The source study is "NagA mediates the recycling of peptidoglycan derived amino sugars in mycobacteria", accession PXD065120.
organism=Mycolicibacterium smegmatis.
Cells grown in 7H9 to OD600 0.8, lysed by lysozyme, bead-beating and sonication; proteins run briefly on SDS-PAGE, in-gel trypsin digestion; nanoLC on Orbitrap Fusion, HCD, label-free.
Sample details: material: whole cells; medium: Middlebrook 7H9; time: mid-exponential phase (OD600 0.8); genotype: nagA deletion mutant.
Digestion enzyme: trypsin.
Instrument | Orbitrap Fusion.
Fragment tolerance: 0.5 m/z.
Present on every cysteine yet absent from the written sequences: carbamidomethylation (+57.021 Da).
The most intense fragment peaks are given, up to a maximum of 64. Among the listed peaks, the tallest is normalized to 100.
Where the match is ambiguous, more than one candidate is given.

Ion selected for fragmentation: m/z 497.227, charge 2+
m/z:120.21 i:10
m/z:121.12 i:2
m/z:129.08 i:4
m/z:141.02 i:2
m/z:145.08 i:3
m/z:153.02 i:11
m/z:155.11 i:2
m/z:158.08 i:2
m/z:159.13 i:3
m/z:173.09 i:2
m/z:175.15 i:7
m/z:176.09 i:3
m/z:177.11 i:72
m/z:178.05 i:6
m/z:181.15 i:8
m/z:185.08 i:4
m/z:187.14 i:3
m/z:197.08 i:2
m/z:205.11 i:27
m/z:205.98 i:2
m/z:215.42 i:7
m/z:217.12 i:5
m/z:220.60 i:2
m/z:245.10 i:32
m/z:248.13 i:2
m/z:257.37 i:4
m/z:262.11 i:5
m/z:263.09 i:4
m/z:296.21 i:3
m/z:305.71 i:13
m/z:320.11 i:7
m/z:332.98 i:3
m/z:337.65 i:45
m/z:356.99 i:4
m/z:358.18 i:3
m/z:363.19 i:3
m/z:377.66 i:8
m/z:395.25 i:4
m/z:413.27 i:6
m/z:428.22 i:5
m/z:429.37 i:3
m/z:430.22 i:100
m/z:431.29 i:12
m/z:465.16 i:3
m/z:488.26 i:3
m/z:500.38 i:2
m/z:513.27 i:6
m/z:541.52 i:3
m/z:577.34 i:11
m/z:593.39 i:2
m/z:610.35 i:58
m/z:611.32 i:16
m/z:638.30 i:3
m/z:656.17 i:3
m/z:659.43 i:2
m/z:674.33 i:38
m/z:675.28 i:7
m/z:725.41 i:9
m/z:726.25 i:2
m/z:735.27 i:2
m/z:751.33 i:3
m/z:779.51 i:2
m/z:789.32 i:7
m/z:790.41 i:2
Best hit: GFDPM(ox)PASR
Probability correct: 99%
Modifications: oxidation on M5; Molecular formula: C42H64N12O14S; Monoisotopic mass: 992.4386 Da; Backbone bonds with an ion: 6 of 8; Species: Mycolicibacterium smegmatis; Measured neutral mass: 992.439 Da; Residues the ladder does not order: G1-F2, P6-A7
Peak assignments: 120.21 (immonium F), 158.08 (y1-NH3), 175.15 (y1), 177.11 (a2), 187.14 (b2-H2O), 205.11 (b2), 245.10 (y2-NH3), 262.11 (y2), 320.11 (b3), 337.65 (y6²⁺), 413.27 (y4-NH3), 430.22 (y4), 431.29 (y4 M+1), 488.26 (parent-H2O²⁺), 577.34 (y5), 674.33 (y6), 675.28 (y6 M+1), 789.32 (y7), 790.41 (y7 M+1)